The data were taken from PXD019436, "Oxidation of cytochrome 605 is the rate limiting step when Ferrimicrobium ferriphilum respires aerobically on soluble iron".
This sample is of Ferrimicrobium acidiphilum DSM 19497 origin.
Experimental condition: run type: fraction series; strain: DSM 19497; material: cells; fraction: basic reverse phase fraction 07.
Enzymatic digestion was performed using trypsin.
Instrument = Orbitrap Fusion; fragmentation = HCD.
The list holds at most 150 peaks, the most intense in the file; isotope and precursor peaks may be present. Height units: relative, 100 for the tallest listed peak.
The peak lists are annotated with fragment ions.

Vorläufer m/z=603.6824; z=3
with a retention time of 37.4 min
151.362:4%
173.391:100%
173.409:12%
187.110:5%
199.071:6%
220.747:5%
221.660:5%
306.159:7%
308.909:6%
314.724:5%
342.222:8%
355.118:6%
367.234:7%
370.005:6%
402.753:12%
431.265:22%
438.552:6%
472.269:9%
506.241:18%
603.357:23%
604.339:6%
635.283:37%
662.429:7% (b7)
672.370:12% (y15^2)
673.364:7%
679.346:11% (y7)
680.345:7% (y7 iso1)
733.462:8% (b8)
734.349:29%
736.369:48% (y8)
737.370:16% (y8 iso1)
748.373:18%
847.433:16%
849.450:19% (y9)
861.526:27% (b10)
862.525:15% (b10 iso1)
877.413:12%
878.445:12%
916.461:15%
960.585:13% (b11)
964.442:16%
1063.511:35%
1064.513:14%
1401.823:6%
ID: PIIAAPVAAGVLGGSM[Oxidation]LGAK (0.90)
Precursor mass error: +1.3 ppm
Share of listed intensity explained: 27%
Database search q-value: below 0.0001
Protein: Probable membrane transporter protein (FEAC_19270, A0A0D8FVP8)
Protein positions: 249-268
Species: Ferrimicrobium acidiphilum
Observed mass: 1808.025 Da
Specificity: one end was not made by the enzyme
Order not shown by the fragments: P1-A5, P6-V7, A9-G10, G14-K20